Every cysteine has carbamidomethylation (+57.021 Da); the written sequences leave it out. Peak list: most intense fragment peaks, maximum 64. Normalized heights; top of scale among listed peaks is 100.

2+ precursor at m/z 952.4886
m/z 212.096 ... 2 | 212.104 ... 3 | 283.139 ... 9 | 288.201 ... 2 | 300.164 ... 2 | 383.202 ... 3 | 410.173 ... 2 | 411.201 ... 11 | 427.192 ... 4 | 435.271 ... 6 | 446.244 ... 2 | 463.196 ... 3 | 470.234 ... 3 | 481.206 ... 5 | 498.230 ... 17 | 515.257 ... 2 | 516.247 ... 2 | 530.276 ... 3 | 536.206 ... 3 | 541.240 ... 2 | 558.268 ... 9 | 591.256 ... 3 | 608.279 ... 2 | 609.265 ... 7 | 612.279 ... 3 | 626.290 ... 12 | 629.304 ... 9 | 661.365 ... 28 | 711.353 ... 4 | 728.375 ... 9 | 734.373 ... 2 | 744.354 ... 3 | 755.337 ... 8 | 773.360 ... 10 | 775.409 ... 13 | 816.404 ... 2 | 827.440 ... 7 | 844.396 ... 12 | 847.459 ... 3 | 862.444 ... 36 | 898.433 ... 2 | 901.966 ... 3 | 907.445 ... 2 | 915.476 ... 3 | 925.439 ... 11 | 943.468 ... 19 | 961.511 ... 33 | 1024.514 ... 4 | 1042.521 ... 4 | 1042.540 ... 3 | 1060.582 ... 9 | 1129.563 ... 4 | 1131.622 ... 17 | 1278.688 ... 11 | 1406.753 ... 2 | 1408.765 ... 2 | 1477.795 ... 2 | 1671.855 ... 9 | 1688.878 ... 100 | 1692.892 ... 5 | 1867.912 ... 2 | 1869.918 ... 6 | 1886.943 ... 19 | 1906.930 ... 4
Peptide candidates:
* TNPNAQFAVVSNPEFLR	99%
PTMs: none | Chemical formula: C85H130N24O26 | Share of listed intensity explained: 78% | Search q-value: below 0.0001 | Protein: UDP-glucose 6-dehydrogenase (CCNA_02464, A0A0H3C951) | Location: 138-154 | Protein's organism: Caulobacter vibrioides | Neutral mass: 1902.963 Da | Order not shown by the fragments: P3-N4, P13-E14, L16-R17
Peak identities:
m/z 212.096 ... 2 "unassigned" | 212.104 ... 3 "int NP" | 283.139 ... 9 "int PNA" | 288.201 ... 2 "y2" | 300.164 ... 2 "unassigned" | 383.202 ... 3 "unassigned" | 410.173 ... 2 "b4-NH3" | 411.201 ... 11 "int PNAQ" | 427.192 ... 4 "b4" | 435.271 ... 6 "y3" | 446.244 ... 2 "int QFAV" | 463.196 ... 3 "unassigned" | 470.234 ... 3 "a5" | 481.206 ... 5 "b5-NH3" | 498.230 ... 17 "b5" | 515.257 ... 2 "unassigned" | 516.247 ... 2 "unassigned" | 530.276 ... 3 "unassigned" | 536.206 ... 3 "unassigned" | 541.240 ... 2 "unassigned" | 558.268 ... 9 "int PNAQF" | 591.256 ... 3 "unassigned" | 608.279 ... 2 "b6-H2O" | 609.265 ... 7 "b6-NH3" | 612.279 ... 3 "unassigned" | 626.290 ... 12 "b6" | 629.304 ... 9 "int PNAQFA" | 661.365 ... 28 "y5" | 711.353 ... 4 "unassigned" | 728.375 ... 9 "unassigned" | 734.373 ... 2 "unassigned" | 744.354 ... 3 "unassigned" | 755.337 ... 8 "unassigned" | 773.360 ... 10 "b7" | 775.409 ... 13 "y6" | 816.404 ... 2 "a8" | 827.440 ... 7 "unassigned" | 844.396 ... 12 "b8" | 847.459 ... 3 "unassigned" | 862.444 ... 36 "y7" | 898.433 ... 2 "unassigned" | 901.966 ... 3 "y16²⁺" | 907.445 ... 2 "unassigned" | 915.476 ... 3 "a9" | 925.439 ... 11 "unassigned" | 943.468 ... 19 "b9" | 961.511 ... 33 "y8" | 1024.514 ... 4 "b10-H2O" | 1042.521 ... 4 "unassigned" | 1042.540 ... 3 "b10" | 1060.582 ... 9 "y9" | 1129.563 ... 4 "b11" | 1131.622 ... 17 "y10" | 1278.688 ... 11 "y11" | 1406.753 ... 2 "y12" | 1408.765 ... 2 "unassigned" | 1477.795 ... 2 "y13" | 1671.855 ... 9 "y15-NH3" | 1688.878 ... 100 "y15" | 1692.892 ... 5 "unassigned" | 1867.912 ... 2 "unassigned" | 1869.918 ... 6 "unassigned" | 1886.943 ... 19 "unassigned" | 1906.930 ... 4 "unassigned"

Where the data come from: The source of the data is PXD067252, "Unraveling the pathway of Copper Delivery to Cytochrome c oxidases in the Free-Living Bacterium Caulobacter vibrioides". The sample was taken from Caulobacter vibrioides NA1000. Experimental condition: strain: NA1000; material: whole cells. Proteins were digested with trypsin. Spectra from timsTOF Pro.